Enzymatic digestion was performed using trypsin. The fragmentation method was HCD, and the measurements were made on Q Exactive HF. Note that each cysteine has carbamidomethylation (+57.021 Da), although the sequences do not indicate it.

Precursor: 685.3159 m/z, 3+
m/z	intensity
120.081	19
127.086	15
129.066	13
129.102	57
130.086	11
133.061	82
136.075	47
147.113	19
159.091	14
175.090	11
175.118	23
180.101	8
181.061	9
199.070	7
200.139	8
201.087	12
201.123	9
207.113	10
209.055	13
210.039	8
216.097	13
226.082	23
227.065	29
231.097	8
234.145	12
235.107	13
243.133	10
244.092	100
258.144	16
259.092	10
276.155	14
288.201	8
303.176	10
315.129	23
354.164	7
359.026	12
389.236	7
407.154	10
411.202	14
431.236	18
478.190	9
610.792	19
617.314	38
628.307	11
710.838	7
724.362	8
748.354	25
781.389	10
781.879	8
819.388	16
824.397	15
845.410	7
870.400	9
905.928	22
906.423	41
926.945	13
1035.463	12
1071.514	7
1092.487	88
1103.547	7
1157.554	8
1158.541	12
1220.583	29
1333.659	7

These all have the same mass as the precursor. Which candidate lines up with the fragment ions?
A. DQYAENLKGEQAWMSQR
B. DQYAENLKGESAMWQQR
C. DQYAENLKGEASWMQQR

B.

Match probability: 99%
Labelled peaks: 136.08: imm(Y), 159.09: imm(W), 175.12: y1, 201.09: int. AE, 207.11: int. YA-CO, 216.10: a2, 226.08: b2-H2O, 227.07: b2-NH3, 235.11: int. YA, 244.09: b2, 303.18: y2, 315.13: int. AEN, 407.15: b3, 431.24: y3, 478.19: b4, 610.79: y10^2, 617.31: y4, 724.36: y12^2, 748.35: y5, 819.39: y6, 824.40: y14^2, 905.93: y15^2, 906.42: y7, 1035.46: y8, 1092.49: y9, 1220.58: y10, 1333.66: y11